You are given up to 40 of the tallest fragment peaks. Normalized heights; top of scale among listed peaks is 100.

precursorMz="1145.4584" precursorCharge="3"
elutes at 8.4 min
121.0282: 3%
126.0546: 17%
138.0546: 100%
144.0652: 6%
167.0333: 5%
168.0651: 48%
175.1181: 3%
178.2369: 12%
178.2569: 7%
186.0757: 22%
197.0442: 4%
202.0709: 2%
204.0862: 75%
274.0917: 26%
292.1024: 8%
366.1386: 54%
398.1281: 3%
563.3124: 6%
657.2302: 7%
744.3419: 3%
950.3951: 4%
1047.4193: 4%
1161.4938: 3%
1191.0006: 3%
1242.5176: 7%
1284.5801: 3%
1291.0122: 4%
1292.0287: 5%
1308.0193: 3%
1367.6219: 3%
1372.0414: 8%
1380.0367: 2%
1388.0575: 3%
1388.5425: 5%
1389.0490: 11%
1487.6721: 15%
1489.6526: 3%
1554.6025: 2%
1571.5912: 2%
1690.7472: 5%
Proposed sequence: YKNNSDISSTR plus an N-glycan near 2150 Da; its composition is open - 0.90
Peak annotations: HexNAc fragment oxonium 138.0546 | HexNAc fragment oxonium 144.0652 | HexNAc-2H2O oxonium 168.0651 | y1 175.1181 | HexNAc-H2O oxonium 186.0757 | HexNAc oxonium 204.0862 | HexHexNAc oxonium 366.1386 | y5 563.3124 | Y1 2+ 744.3419 | Y1 1487.6721 | Y2 1690.7472

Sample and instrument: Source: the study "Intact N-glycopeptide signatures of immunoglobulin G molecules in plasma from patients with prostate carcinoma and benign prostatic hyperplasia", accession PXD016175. Sample source (organism): Homo sapiens. Recorded for this sample: material: blood plasma, purified IgG; clinical group: prostate carcinoma; extract: HILIC N-glycopeptide enrichment. The proteins underwent trypsin digestion. Instrument: Orbitrap Fusion Lumos; fragmentation: HCD.